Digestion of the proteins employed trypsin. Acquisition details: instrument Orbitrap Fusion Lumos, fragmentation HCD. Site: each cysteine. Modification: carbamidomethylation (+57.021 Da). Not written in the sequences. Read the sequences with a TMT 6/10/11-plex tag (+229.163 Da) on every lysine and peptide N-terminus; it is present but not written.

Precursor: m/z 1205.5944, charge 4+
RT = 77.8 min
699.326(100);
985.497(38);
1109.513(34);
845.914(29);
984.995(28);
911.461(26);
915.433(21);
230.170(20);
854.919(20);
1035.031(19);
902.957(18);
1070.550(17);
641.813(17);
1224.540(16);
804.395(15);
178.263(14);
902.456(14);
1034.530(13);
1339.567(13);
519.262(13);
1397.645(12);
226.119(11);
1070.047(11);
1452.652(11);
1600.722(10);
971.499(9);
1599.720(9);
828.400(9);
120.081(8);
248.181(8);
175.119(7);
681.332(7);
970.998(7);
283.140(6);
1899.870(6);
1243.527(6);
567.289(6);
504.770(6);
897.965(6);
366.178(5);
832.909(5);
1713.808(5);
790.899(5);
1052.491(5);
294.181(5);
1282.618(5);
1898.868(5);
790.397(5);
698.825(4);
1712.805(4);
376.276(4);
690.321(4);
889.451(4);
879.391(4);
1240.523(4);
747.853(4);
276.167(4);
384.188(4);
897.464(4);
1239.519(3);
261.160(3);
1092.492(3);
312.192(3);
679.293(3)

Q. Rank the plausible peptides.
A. SSDCMKDDPLTLFVALSPQGTAQGELFLDDGHSFNYQTR (prob. 99%)

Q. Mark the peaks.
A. immonium F 120.081, y1+ 175.119, int. PQ 226.119, whole tag 230.170, int. LF 261.160, y2+ 276.167, int. PQG 283.140, int. PLT-H2O 294.181, int. PLT 312.192, int. PQGT 384.188, b3+ 519.262, y4+ 567.289, b7++ 641.813, b4+ 679.293, y5+ 681.332, b8-H2O++ 690.321, b8++ 699.326, b9++ 747.853, b10++ 804.395, y6+ 828.400, b11-H2O++ 845.914, b11++ 854.919, b12-H2O++ 902.456, b12-H2O++ isotope 902.957, b12++ 911.461, y7+ 915.433, b13++ 984.995, b13++ isotope 985.497, b14++ 1034.530, b14++ isotope 1035.031, y8+ 1052.491, b15++ 1070.047, b15++ isotope 1070.550, y9-NH3+ 1092.492, y9+ 1109.513, y10+ 1224.540, b7+ 1282.618, y11+ 1339.567, b8+ 1397.645, y12+ 1452.652, y13+ 1599.720, y13+ isotope 1600.722, y14+ 1712.805, y14+ isotope 1713.808, y16+ 1898.868, y16+ isotope 1899.870

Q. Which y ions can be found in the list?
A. y1, y2, y4, y5, y6, y7, y8, y9, y10, y11, y12, y13, y14 and y16.

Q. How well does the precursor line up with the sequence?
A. By calculation the m/z is 1205.5901, which means an error of +3.6 ppm.

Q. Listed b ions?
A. b3, b4, b7, b8, b9, b10, b11, b12, b13, b14 and b15.